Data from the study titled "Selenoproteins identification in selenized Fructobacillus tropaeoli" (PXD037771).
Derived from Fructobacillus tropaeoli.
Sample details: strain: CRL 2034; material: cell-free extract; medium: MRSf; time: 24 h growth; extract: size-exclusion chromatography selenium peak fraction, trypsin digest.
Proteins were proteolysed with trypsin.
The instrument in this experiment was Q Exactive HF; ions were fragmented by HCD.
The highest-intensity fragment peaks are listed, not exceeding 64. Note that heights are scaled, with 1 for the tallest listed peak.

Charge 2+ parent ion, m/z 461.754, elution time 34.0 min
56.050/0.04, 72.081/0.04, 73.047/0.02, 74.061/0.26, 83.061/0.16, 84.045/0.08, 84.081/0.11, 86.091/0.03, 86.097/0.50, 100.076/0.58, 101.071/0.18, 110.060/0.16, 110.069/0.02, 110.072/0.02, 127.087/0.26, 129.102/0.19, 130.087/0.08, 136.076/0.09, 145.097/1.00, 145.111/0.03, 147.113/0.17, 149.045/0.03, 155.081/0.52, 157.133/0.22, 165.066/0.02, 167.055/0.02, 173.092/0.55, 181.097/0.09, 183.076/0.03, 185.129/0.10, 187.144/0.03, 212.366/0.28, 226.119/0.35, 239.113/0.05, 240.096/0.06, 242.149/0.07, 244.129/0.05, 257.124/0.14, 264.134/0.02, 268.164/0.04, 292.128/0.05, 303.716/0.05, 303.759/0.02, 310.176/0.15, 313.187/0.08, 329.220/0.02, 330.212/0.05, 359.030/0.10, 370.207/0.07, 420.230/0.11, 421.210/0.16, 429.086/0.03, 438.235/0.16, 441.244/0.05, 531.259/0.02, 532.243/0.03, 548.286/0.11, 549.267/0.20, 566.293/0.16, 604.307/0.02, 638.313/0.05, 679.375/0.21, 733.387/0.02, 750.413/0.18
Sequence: ATALQQYK (confidence 0.99)
Mods: none | Chemical formula: C41H67N11O13 | Share of listed intensity explained: 71% | Bond coverage: 6 of 7 | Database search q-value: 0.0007 | Organism: Fructobacillus tropaeoli | Neutral mass: 921.493 Da | Specificity: one end was not made by the enzyme | Residues the ladder does not order: A1-T2
Fragment ions:
  74.061 imm T
  84.045 imm Q-NH3
  84.081 imm K-NH3
  86.097 imm L/I
  101.071 imm Q
  129.102 y(1)-H2O
  130.087 y(1)-NH3
  136.076 imm Y
  145.097 a(2)
  147.113 y(1)
  155.081 b(2)-H2O
  157.133 AL-CO internal
  173.092 b(2)
  185.129 AL internal
  226.119 b(3)-H2O
  242.149 LQ internal
  244.129 b(3)
  257.124 QQ internal
  264.134 QY-CO internal
  292.128 QY internal
  310.176 y(2)
  313.187 ALQ internal
  370.207 LQQ internal
  421.210 y(3)-NH3
  438.235 y(3)
  441.244 ALQQ internal
  548.286 y(4)-H2O
  549.267 y(4)-NH3
  566.293 y(4)
  679.375 y(5)
  733.387 y(6)-NH3
  750.413 y(6)